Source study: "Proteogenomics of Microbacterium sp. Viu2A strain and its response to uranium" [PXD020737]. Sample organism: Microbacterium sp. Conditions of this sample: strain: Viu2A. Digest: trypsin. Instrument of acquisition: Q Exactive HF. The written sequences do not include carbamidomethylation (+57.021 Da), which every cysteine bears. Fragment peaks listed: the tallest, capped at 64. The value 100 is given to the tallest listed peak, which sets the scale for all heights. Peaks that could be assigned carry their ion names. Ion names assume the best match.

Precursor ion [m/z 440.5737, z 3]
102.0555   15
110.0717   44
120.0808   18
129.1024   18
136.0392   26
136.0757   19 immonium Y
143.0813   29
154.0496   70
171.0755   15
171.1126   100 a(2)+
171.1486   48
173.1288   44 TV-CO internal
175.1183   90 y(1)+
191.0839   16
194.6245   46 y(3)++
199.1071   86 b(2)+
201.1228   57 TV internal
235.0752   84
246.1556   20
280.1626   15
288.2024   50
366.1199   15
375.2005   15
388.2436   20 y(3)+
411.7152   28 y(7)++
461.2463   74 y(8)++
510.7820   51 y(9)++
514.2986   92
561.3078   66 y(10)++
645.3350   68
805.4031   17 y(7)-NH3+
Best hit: TPTVVVGYDGRR
P(correct): 99%
Modifications: none; Chemical formula: C57H94N18O18; Intensity explained: 51%; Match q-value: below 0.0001; Residues the ladder does not order: T1-P2, V6-D9, G10-R11